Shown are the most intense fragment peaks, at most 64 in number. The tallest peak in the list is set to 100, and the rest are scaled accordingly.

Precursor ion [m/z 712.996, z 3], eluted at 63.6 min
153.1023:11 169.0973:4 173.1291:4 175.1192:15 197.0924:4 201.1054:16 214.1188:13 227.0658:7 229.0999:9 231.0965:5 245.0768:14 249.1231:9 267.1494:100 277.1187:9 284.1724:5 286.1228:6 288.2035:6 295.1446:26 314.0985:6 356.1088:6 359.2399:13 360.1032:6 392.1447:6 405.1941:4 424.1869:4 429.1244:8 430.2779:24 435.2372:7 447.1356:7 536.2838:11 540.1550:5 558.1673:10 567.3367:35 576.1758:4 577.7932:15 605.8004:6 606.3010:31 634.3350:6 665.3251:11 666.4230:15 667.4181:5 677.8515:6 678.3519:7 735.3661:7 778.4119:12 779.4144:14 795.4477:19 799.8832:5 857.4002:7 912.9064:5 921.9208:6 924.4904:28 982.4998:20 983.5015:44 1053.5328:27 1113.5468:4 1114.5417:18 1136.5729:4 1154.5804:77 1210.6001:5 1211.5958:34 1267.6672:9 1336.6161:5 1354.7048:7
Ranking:
- FFEDEDSITEEEVHAALR, 0.99
Modified residues: none; Calculated mass: 2135.9647 Da; Explained intensity: 59%; Backbone bonds with an ion: 15 of 17; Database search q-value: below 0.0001; Neutral mass: 2135.966 Da
Fragment ions: 175.12 -> y1; 288.20 -> y2; 359.24 -> y3; 430.28 -> y4; 567.34 -> y5; 284.17 -> y5²⁺; 795.45 -> y7; 924.49 -> y8; 1053.53 -> y9; 1154.58 -> y10; 577.79 -> y10²⁺; 1267.67 -> y11; 634.34 -> y11²⁺; 1354.70 -> y12; 677.85 -> y12²⁺; 735.37 -> y13²⁺; 799.88 -> y14²⁺; 857.40 -> y15²⁺; 921.92 -> y16²⁺; 295.14 -> b2; 424.19 -> b3; 1136.57 -> y10-H2O; 267.15 -> a2; 227.07 -> internal ED-H2O; 231.10 -> internal TE; 245.08 -> internal ED; 249.12 -> internal FE-CO; 277.12 -> internal FE; 360.10 -> internal DED; 392.14 -> internal FED; 447.14 -> internal DEDS; 678.35 -> y12²⁺ isotope
Probable second peptide in the scan: VNPMGFLETPYR (2+, m/z 712.36): 214.12 -> b2; 435.24 -> y3; 536.28 -> y4; 665.33 -> y5; 778.41 -> y6; 982.50 -> y8; 1113.55 -> y9; 1210.60 -> y10

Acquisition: Species of origin: Maribacter sp. MAR_2009_72. Sample conditions: strain: MAR_2009_72 (DSM 29384); material: cells; medium: HaHa_100V with 0.3 g/L casamino acids; treatment: galactose; dose: 2 g/L; time: harvest at OD600 0.25. Peptides were generated by digestion with trypsin. For these measurements the instrument was Q Exactive HF and fragmentation was done by HCD.